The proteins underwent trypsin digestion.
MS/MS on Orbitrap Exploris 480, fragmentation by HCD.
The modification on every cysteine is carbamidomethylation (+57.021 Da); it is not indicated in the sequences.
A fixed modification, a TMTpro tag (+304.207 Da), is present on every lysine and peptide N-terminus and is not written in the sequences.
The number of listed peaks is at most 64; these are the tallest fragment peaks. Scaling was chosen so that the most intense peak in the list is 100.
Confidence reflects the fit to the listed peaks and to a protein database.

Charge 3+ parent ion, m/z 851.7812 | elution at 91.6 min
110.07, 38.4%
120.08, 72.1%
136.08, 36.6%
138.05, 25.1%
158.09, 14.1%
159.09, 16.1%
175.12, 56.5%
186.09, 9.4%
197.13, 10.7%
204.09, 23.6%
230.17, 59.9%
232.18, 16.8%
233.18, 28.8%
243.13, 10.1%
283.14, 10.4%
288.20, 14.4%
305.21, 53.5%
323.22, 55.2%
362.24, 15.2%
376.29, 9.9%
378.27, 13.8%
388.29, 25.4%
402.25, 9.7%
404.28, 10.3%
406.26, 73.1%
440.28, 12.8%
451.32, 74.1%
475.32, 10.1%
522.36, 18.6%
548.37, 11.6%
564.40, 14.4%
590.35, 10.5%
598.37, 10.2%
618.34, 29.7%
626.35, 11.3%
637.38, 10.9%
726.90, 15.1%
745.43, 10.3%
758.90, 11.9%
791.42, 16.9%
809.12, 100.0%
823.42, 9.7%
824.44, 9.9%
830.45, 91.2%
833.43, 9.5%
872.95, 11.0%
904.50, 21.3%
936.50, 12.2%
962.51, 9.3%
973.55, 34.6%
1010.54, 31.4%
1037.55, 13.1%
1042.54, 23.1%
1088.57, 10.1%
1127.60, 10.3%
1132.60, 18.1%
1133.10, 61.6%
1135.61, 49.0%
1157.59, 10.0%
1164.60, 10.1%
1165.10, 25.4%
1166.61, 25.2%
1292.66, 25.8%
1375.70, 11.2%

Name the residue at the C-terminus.
R (arginine).

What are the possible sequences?
TPDKM(+15.99)GFDEVFM(+15.99)INLR (99%)

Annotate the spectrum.
175.12: y1
288.20: y2
402.25: y3
1037.55: y8
406.26: b1
618.34: b3
758.90: b8²⁺
823.42: b9²⁺
872.95: b10²⁺
158.09: y1-NH3
598.37: y5-CH4SO
745.43: y6-CH4SO
973.55: y8-CH4SO
1088.57: y9-CH4SO
1292.66: y11-CH4SO
378.27: a1
475.32: a2
590.35: a3
830.45: p-CH4SO³⁺
120.08: immonium F
305.21: intact tag

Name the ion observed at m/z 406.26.
m/z 406.26 is labelled b1, which refers to the first residue (T), charge 1+.

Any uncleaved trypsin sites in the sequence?
Uncut after K4; total 1.

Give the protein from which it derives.
Procollagen galactosyltransferase 1 (COLGALT1, Q8NBJ5), residues 334 to 349.

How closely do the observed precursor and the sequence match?
Error in ppm: -1.8 (calculated m/z 851.7827).